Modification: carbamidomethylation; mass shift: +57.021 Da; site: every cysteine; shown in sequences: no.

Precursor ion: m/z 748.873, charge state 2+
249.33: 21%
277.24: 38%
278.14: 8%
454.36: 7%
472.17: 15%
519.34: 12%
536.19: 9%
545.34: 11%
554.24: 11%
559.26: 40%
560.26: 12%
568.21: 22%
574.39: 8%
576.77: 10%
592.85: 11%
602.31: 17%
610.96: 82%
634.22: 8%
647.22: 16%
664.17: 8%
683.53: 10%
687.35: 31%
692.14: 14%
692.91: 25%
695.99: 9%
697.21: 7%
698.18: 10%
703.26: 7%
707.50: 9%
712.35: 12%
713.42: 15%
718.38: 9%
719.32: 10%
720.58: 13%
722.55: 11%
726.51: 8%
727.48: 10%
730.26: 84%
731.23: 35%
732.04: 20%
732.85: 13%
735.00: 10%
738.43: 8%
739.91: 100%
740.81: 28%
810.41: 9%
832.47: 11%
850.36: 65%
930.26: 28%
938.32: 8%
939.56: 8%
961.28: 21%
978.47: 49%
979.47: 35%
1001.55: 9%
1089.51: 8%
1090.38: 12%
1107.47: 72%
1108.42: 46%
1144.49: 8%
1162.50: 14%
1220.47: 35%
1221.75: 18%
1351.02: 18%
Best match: LYIEQYQSHTSK
Estimated confidence: 99%
Alternatives: none found
PTMs: none | Theoretical neutral mass: 1495.7307 Da | Bonds covered: 8 of 11 | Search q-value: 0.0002 | Protein's organism: Ceratopteris richardii | Observed mass: 1495.731 Da | Residues the ladder does not order: L1-Y2, T10-K12
Annotation: 472.17 = y4, 559.26 = y5 +S, 687.35 = y6 +Q, 850.36 = y7 +Y, 978.47 = y8 +Q, 1107.47 = y9 +E, 554.24 = y9²⁺, 1220.47 = y10 +I, 610.96 = y10²⁺, 277.24 = b2 +LY, 519.34 = b4 +IE, 647.22 = b5 +Q, 810.41 = b6 +Y, 938.32 = b7 +Q, 1162.50 = b9 +SH, 454.36 = y4-H2O, 1089.51 = y9-H2O, 545.34 = y9-H2O²⁺, 1144.49 = b9-H2O, 739.91 = precursor-H2O²⁺, 560.26 = y5 isotope, 979.47 = y8 isotope, 1108.42 = y9 isotope

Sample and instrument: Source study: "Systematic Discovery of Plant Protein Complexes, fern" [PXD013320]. Organism(s): Ceratopteris richardii. Conditions of this sample: run type: fraction series; material: frond extract; extract: native extract, size exclusion chromatography. Digest: trypsin. Instrument = Orbitrap Fusion. Expect fragment mass errors of up to 0.5 m/z.